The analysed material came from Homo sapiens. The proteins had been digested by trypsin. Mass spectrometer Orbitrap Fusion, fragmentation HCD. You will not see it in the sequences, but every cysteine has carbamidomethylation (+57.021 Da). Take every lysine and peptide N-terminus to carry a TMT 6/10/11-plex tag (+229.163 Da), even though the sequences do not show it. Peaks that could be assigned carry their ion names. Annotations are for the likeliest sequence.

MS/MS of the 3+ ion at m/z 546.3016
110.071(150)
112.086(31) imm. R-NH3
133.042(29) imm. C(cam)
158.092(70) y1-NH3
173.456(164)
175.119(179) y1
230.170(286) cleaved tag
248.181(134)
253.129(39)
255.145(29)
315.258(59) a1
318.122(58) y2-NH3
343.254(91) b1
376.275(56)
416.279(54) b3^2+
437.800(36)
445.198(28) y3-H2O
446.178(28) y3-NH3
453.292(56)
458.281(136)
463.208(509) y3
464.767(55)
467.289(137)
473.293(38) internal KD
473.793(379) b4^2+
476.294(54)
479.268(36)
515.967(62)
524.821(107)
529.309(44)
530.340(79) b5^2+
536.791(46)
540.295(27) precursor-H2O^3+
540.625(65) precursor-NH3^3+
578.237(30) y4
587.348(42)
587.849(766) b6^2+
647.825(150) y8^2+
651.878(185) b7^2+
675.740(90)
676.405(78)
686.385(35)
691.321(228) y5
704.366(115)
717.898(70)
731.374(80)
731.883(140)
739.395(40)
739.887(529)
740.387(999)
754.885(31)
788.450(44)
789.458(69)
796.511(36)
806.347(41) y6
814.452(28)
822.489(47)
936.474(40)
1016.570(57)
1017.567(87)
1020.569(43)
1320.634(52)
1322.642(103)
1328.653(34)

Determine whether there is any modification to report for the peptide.
No, there is none to report.

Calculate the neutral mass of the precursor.
1635.883 Da, found by subtracting 1.00728 from the m/z and multiplying the difference by 3.

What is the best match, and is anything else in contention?
IMKDLDQCR
Chance of being right: 99%

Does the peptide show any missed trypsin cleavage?
1 left uncut: after K3.

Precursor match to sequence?
The error is -0.8 ppm relative to the theoretical m/z of 546.3020.

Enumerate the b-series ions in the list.
b1, b3, b4, b5, b6 and b7.

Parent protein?
Protein S100-A10 (S100A10, P60903), residues 55 to 63.